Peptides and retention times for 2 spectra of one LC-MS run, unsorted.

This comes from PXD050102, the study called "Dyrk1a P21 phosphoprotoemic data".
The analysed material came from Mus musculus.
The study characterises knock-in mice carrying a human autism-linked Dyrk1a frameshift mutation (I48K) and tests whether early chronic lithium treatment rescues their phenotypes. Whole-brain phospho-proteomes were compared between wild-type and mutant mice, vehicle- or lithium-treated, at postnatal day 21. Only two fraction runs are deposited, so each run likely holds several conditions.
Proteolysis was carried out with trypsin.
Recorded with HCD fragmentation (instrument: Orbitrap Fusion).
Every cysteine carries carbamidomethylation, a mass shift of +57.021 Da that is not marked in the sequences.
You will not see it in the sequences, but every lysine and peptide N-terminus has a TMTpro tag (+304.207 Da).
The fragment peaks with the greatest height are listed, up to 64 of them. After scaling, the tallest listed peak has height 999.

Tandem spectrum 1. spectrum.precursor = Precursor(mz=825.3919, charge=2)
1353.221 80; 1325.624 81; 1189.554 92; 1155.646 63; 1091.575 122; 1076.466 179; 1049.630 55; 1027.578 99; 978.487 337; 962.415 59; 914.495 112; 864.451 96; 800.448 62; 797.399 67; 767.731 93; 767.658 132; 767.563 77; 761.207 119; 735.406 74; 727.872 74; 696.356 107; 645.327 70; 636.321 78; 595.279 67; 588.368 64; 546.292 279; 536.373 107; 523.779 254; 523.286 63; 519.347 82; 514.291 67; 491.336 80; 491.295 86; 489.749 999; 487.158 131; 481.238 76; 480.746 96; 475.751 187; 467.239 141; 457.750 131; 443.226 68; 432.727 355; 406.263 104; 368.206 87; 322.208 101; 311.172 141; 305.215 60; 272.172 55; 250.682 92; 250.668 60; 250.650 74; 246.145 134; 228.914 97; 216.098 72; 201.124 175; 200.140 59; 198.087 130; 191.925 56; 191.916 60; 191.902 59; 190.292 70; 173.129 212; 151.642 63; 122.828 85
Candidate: TLS(ph)M(ox)ENIQSLN (near certain)
Annotated peaks: 246.145 (y2 +LN); 406.263 (b1 +T); 519.347 (b2 +L); 962.415 (b5 +S(ph)M(ox)E); 1076.466 (b6 +N); 1189.554 (b7 +I); 443.226 (y4-H2O); 588.368 (b3-H3PO4); 735.406 (b4-H3PO4); 864.451 (b5-H3PO4); 978.487 (b6-H3PO4); 1091.575 (b7-H3PO4); 305.215 (tag ion)
tR = 101.6 min

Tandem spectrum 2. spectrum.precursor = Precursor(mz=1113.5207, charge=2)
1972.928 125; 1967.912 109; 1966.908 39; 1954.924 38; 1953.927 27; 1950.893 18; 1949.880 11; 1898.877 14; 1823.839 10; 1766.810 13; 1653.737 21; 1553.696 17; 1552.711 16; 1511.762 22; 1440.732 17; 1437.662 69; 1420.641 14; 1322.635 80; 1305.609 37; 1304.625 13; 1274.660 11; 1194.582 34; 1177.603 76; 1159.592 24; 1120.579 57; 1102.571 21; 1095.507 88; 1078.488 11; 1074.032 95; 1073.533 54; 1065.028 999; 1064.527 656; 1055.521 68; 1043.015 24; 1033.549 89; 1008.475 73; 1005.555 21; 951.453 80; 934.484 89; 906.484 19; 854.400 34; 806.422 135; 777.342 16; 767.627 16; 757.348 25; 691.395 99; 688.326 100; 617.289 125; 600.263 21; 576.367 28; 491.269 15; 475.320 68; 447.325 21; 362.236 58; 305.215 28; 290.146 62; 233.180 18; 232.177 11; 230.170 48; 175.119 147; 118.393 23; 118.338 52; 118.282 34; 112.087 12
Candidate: GLTDDQVSGPPS(ph)APTEDR (near certain)
Annotated peaks: 175.119 (y1 +R); 290.146 (y2 +D); 617.289 (y5 +PTE); 688.326 (y6 +A); 362.236 (b1 +G); 475.320 (b2 +L); 576.367 (b3 +T); 691.395 (b4 +D); 806.422 (b5 +D); 934.484 (b6 +Q); 1033.549 (b7 +V); 1120.579 (b8 +S); 1177.603 (b9 +G); 1274.660 (b10 +P); 600.263 (y5-NH3); 757.348 (y7-H3PO4); 854.400 (y8-H3PO4); 951.453 (y9-H3PO4); 1008.475 (y10-H3PO4); 1095.507 (y11-H3PO4); 1194.582 (y12-H3PO4); 1322.635 (y13-H3PO4); 1437.662 (y14-H3PO4); 1653.737 (y16-H3PO4); 1766.810 (y17-H3PO4); 1102.571 (b8-H2O); 1159.592 (b9-H2O); 1440.732 (b12-H3PO4); 1511.762 (b13-H3PO4); 1953.927 (b17-H3PO4); 447.325 (a2); 906.484 (a6); 1005.555 (a7); 1064.527 (prec-H3PO4(2+)); 112.087 (imm(R-NH3)); 305.215 (tag ion); 1065.028 (prec-H3PO4(2+) M+1); 1954.924 (b17-H3PO4 M+1)
tR = 68.5 min